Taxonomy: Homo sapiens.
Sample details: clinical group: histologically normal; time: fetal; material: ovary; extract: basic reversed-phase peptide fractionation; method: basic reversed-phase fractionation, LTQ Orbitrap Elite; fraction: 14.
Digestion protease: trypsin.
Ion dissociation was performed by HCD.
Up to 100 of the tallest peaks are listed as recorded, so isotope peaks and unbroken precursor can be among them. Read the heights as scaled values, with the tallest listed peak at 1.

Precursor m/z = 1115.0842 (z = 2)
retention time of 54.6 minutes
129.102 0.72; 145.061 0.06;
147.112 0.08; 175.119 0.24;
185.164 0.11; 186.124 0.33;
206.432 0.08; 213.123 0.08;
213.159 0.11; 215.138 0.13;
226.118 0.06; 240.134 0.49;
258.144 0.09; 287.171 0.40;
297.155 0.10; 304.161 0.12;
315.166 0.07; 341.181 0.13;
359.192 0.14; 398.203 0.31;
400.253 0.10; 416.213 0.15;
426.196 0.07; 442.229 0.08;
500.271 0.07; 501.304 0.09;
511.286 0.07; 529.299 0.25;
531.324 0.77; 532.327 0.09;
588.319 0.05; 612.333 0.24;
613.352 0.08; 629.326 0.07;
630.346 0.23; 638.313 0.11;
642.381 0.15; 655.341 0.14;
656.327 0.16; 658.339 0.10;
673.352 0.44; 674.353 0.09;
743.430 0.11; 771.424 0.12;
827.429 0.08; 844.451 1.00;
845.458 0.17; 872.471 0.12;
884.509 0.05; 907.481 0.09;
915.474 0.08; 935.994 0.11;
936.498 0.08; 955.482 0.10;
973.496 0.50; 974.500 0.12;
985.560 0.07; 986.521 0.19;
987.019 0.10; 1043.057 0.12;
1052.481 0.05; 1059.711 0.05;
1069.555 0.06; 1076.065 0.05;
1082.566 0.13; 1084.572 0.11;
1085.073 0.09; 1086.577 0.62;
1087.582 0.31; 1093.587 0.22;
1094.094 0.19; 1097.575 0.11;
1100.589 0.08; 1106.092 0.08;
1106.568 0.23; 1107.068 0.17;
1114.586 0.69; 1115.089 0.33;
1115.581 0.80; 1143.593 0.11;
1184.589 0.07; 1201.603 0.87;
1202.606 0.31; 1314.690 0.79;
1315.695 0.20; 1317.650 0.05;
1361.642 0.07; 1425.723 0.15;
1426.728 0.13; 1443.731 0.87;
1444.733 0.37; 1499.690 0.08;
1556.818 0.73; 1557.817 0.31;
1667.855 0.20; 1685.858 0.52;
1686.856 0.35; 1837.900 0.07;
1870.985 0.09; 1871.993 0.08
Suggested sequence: [Carbamyl]-TLTGKEIEIDIEPTDKVER
Estimated confidence: 0.99
Monoisotopic mass: 2228.1536 Da | Cleavages seen: 15 of 18 | Taxon: Homo sapiens | Observed mass: 2228.154 Da
Explained peaks: 145.061 (b1), 175.119 (y1), 186.124 (internal GK), 215.138 (internal LT), 240.134 (b2-H2O), 258.144 (b2), 287.171 (internal TGK), 297.155 (internal GKE-H2O), 304.161 (y2), 315.166 (internal GKE), 341.181 (b3-H2O), 359.192 (b3), 398.203 (b4-H2O), 400.253 (internal LTGK), 416.213 (b4), 442.229 (internal PTDK), 500.271 (internal KEIE), 531.324 (y4), 532.327 (y4 M+1), 629.326 (y5-NH3), 655.341 (b6-H2O), 656.327 (b6-NH3), 673.352 (b6), 674.353 (b6 M+1), 827.429 (y7-NH3), 844.451 (y7), 845.458 (y7 M+1), 907.481 (y15++), 915.474 (b8), 935.994 (y16++), 936.498 (y16++ M+1), 955.482 (y8-H2O), 973.496 (y8), 974.500 (y8 M+1), 986.521 (y17++), 987.019 (y17++ M+1), 1043.057 (y18++), 1069.555 (y9-NH3), 1086.577 (y9), 1087.582 (y9 M+1), 1106.568 (precursor-NH3++), 1107.068 (precursor-NH3++ M+1), 1115.089 (precursor++), 1115.581 (precursor++ M+1), 1143.593 (b10), 1184.589 (y10-NH3), 1201.603 (y10), 1202.606 (y10 M+1), 1314.690 (y11), 1315.695 (y11 M+1), 1425.723 (y12-H2O), 1426.728 (y12-H2O M+1), 1443.731 (y12), 1444.733 (y12 M+1), 1556.818 (y13), 1557.817 (y13 M+1), 1667.855 (y14-H2O), 1685.858 (y14), 1686.856 (y14 M+1), 1870.985 (y16), 1871.993 (y16 M+1)